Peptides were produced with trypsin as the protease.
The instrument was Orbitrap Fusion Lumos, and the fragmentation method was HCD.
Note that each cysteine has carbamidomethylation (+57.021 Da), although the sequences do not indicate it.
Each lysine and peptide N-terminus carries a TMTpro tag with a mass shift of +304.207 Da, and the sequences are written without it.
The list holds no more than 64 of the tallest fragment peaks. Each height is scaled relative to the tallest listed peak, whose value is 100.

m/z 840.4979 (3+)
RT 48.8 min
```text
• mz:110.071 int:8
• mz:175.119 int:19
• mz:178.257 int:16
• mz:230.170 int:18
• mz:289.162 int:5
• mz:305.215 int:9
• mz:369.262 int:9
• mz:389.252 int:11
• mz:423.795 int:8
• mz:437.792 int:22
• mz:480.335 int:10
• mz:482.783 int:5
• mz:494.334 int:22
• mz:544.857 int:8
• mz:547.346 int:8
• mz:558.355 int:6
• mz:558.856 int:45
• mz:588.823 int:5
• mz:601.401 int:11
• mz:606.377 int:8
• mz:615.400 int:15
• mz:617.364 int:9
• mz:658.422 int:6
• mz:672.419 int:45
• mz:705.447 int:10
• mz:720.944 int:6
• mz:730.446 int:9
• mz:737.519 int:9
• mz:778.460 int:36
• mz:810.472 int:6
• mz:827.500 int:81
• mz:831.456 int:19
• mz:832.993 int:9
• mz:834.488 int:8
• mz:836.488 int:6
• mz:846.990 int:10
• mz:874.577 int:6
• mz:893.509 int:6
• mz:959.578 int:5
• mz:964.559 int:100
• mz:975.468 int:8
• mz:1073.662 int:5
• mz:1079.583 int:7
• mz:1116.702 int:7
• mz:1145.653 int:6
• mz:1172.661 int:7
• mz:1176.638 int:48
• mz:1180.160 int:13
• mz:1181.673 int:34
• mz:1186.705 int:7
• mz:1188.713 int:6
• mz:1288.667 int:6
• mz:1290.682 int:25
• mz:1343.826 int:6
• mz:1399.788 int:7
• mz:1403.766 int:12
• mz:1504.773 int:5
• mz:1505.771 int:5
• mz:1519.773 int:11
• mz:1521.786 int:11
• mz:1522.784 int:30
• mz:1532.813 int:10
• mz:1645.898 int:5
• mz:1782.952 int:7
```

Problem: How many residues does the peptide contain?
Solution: A total of 16 residues.

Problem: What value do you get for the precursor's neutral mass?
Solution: The neutral mass is 2518.472 Da, from (m/z − 1.00728) × 3.

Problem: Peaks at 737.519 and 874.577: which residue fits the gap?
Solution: Here the gap is 137.058, a match for histidine (H) with its residue mass of 137.059.

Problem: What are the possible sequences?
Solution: KHLEINPDHPIVETLR
Est. probability: 0.90

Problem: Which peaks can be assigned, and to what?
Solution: 110.071 is immonium H, 175.119 is y1, 305.215 is cleaved tag, 369.262 is b1 2+, 389.252 is y3, 437.792 is b2 2+, 482.783 is y8 2+, 494.334 is b3 2+, 558.856 is b4 2+, 588.823 is y10 2+, 615.400 is b5 2+, 617.364 is y5, 672.419 is b6 2+, 720.944 is b7 2+, 730.446 is y6, 737.519 is b1, 778.460 is b8 2+, 810.472 is y7-NH3, 827.500 is y7, 834.488 is parent-H2O 3+, 846.990 is b9 2+, 874.577 is b2, 964.559 is y8, 1079.583 is y9, 1116.702 is b4, 1176.638 is y10, 1290.682 is y11, 1343.826 is b6, 1403.766 is y12, 1532.813 is y13, 1645.898 is y14, 1782.952 is y15
Probably mixed in: STLVMGIQQENR, 2+, precursor 840.46. Ions: 289.162 is y2, 606.377 is b3, 705.447 is b4, 836.488 is b5, 893.509 is b6, 975.468 is y8, 1288.667 is y11